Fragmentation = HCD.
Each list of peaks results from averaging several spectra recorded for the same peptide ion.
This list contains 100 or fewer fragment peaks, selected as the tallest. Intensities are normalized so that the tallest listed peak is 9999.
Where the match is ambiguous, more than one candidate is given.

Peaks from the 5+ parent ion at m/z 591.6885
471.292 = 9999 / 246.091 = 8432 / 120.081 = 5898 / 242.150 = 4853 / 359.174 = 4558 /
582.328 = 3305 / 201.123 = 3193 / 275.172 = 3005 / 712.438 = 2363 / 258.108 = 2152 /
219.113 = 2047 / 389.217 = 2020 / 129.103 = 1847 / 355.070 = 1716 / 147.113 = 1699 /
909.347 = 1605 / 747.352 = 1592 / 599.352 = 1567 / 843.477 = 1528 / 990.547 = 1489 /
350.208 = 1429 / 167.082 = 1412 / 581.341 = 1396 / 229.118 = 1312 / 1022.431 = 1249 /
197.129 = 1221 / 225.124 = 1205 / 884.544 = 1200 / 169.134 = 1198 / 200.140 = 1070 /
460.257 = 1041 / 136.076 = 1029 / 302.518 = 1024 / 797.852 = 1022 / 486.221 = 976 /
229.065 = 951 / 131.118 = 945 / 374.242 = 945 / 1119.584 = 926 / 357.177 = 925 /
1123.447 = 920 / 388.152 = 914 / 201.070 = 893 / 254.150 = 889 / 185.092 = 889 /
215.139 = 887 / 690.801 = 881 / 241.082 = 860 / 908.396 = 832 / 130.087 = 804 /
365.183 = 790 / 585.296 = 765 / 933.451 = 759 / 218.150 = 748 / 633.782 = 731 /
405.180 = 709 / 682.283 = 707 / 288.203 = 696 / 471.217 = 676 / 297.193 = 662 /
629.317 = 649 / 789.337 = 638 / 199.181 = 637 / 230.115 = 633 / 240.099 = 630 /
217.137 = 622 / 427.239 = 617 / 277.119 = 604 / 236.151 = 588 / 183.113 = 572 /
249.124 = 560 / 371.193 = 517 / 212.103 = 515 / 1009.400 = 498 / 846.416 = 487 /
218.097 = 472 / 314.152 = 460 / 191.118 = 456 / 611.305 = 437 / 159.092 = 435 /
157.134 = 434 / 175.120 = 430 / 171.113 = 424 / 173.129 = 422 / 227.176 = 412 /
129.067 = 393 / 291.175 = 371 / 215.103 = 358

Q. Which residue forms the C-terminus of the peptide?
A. Lysine [K].

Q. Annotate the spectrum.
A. 147.113 = y(1) | 218.150 = y(2) | 275.172 = y(3) | 374.242 = y(4) | 471.292 = y(5) | 236.151 = y(5)^2 | 599.352 = y(6) | 712.438 = y(7) | 843.477 = y(8) | 990.547 = y(9) | 1119.584 = y(10) | 246.091 = b(2) | 359.174 = b(3) | 633.782 = b(12)^2 | 690.801 = b(13)^2 | 797.852 = b(15)^2 | 129.103 = y(1)-H2O | 130.087 = y(1)-NH3 | 200.140 = y(2)-H2O | 201.123 = y(2)-NH3 | 582.328 = y(6)-NH3 | 229.065 = b(2)-NH3 | 682.283 = b(13)-NH3^2 | 789.337 = b(15)-NH3^2 | 218.097 = a(2) | 129.067 = int. GA | 169.134 = int. PV-CO | 197.129 = int. PV | 199.181 = int. II-CO | 215.103 = int. VD | 227.176 = int. II | 229.118 = int. DI | 230.115 = int. QE-CO | 240.099 = int. QE-H2O | 242.150 = int. IQ | 249.124 = int. EF-CO | 254.150 = int. PVG | 258.108 = int. QE | 277.119 = int. EF | 357.177 = int. DIQ | 371.193 = int. IQE | 405.180 = int. QEF | 486.221 = int. DIQE | 120.081 = imm F

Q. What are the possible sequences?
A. MNIINGGEHADNNVDIQEFMIQPVGAK
How sure: high